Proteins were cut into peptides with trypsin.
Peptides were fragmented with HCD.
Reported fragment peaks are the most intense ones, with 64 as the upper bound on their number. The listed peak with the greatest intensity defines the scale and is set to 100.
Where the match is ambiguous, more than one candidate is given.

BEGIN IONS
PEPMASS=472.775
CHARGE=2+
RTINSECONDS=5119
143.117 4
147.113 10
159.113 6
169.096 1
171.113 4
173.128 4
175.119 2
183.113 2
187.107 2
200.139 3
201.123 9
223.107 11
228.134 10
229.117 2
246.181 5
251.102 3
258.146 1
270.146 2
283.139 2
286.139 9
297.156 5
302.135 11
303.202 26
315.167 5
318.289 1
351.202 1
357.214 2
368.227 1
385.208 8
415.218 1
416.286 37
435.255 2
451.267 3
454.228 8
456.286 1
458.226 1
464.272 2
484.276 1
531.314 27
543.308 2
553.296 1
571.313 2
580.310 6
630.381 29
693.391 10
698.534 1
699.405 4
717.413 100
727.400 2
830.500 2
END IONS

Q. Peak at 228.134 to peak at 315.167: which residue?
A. Here the gap is 87.033, a match for serine (S) with its residue mass of 87.032.

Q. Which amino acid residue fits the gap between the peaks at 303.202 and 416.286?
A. Gap 113.084: leucine or isoleucine (L/I), residue mass 113.084.

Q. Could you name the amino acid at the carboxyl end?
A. Lysine, written K.

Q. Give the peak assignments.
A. 147.113: y1, 246.181: y2, 303.202: y3, 416.286: y4, 531.314: y5, 630.381: y6, 717.413: y7, 830.500: y8, 228.134: b3, 315.167: b4, 699.405: y7-H2O, 435.255: y9-H2O^2+, 297.156: b4-H2O, 200.139: a3, 143.117: internal GL-CO, 159.113: internal SV-CO, 169.096: internal SV-H2O, 171.113: internal GL, 173.128: internal LS-CO, 183.113: internal LS-H2O, 187.107: internal SV, 201.123: internal LS, 229.117: internal DI, 258.146: internal GLS, 286.139: internal DIG, 302.135: internal SVD, 357.214: internal GLSV, 385.208: internal VDIG, 415.218: internal LSVD

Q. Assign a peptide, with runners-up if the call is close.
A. GGLSVDIGVK
Estimated probability: 0.99
Alternatives: none

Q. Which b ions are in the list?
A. b3 and b4.

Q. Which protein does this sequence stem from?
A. Small ribosomal subunit protein bS1 (AZI86_17715, A0A150WFZ1, Bdellovibrio bacteriovorus), residues 130 to 139; it is shared, with other genes numbering 2.

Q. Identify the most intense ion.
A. The peak at m/z 717.413 is y7: the last 7 residues (SVDIGVK), charge 1+.

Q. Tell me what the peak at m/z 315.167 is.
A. m/z 315.167 corresponds to b4, i.e. the first 4 residues (GGLS), charge 1+.